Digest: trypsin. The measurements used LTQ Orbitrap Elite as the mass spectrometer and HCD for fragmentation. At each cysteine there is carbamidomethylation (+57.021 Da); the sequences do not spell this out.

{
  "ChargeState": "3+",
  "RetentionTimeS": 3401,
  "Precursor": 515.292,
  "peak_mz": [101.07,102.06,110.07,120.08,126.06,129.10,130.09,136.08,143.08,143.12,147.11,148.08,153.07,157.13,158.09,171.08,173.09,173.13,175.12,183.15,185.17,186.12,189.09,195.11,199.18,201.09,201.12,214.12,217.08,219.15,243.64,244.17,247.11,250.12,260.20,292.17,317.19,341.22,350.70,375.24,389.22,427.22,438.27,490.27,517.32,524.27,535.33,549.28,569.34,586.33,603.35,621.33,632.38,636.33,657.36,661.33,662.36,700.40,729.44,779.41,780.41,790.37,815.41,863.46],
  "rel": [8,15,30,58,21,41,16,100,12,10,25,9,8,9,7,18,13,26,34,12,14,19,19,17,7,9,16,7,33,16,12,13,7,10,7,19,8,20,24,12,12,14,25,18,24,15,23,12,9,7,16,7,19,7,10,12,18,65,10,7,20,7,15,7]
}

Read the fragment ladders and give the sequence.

Precursor m/z 515.292 at 3+ works out to 1542.854 Da neutral mass.

y series, read from the C-terminus, starting from water plus a proton (19.018):
y1 147.11: +128.09 = K
y2 244.17: +97.06 = P
y3 341.22: +97.05 = P
y4 438.27: +97.05 = P
y5 535.33: +97.06 = P
y6 632.38: +97.05 = P
y7 729.44: +97.06 = P
The gap from the last y ion to the whole peptide (MH+) is 814.42, which corresponds to residues left unassigned

b series, N-terminal residue first, counted from a proton (1.007):
b2 217.08: +216.07 = a gap that could be D + T, or E + S
b4 427.22: +210.14 = a gap that could be L/I + P
b5 524.27: +97.05 = P
b6 621.33: +97.06 = P

Joining the ladders at b 621.33 and y 729.44: 194.10 = a gap that could be G + H, or P + P

What the steps support is [gap 216.07][gap 210.14]PP[gap 194.10]PPPPPPK; they leave the rest open.

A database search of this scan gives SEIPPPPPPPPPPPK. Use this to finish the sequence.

- SE: calculated 216.075, observed 216.07
- IP: calculated 210.137, observed 210.14
- PP: calculated 194.106, observed 194.10
Its calculated mass is 1542.845 Da, and the precursor gives 1542.854.

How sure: firm
Fragment assignments: 129.10: y1-18; 217.08: b2; 438.27: y4; 147.11: y1; 535.33: y5; 341.22: y3; 189.09: a2; 292.17: internal PPP; 632.38: y6; 130.09: y1-17; 102.06: imm. E; 524.27: b5; 427.22: b4; 244.17: y2; 389.22: internal PPPP; 729.44: y7; 621.33: b6